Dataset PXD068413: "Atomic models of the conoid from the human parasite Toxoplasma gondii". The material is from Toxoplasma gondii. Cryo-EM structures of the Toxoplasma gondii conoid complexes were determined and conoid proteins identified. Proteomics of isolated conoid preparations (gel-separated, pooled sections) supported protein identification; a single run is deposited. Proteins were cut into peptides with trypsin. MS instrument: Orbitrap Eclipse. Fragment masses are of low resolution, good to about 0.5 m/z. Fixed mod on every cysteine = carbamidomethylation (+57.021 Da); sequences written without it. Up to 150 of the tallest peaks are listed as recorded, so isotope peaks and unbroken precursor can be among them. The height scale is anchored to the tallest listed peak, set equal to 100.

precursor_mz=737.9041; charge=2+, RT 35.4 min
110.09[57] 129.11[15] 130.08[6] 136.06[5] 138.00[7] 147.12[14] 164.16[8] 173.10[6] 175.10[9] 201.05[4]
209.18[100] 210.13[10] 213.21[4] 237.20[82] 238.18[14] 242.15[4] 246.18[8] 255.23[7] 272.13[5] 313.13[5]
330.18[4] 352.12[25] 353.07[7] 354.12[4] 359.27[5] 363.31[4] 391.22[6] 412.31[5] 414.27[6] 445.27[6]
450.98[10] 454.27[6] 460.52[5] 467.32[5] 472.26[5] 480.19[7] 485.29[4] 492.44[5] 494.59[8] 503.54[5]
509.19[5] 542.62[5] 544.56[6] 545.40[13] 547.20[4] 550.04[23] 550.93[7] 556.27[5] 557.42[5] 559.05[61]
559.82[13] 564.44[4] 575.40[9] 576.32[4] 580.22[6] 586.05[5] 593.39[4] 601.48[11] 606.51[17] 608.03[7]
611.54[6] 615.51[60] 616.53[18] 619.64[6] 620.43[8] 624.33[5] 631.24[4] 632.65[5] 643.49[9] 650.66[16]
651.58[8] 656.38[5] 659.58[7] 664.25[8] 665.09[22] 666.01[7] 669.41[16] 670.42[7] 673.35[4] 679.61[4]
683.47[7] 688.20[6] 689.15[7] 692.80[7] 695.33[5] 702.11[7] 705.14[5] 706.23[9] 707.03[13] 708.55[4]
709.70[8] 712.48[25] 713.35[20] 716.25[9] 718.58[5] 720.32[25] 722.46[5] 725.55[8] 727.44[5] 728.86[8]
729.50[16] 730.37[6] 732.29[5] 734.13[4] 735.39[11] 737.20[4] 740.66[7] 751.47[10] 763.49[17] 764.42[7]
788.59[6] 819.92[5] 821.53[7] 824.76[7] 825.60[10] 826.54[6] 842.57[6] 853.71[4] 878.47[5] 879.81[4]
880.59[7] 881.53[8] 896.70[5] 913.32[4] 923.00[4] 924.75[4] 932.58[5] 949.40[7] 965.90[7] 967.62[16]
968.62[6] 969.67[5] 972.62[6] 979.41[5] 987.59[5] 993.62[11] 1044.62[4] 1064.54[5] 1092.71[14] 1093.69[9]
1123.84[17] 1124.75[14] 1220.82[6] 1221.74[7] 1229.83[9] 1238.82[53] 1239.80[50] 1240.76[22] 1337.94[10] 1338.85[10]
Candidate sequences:
#1 HVN(deam)GVAAIHSELVK [almost certain, 99%]
Mods: deamidation on N3 | Monoisotopic mass: 1473.7940 Da | Bond coverage: 12 of 13 | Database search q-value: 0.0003 | Measured neutral mass: 1473.794 Da
Peak labels: 129.11 y1-H2O; 147.12 y1; 209.18 a2; 237.20 b2; 246.18 y2; 352.12 b3; 353.07 b3 13C; 359.27 y3; 391.22 b4-H2O; 450.98 b9++; 559.05 b11++; 575.40 y5; 576.32 y5 13C; 615.51 b12++; 665.09 b13++; 669.41 y13++; 712.48 y6; 763.49 b8; 764.42 b8 13C; 825.60 y7; 826.54 y7 13C; 896.70 y8; 967.62 y9; 968.62 y9 13C; 987.59 b10; 1123.84 y11; 1124.75 y11 13C; 1220.82 y12-H2O; 1221.74 y12-NH3; 1229.83 b12; 1238.82 y12; 1239.80 y12 13C; 1337.94 y13; 1338.85 y13 13C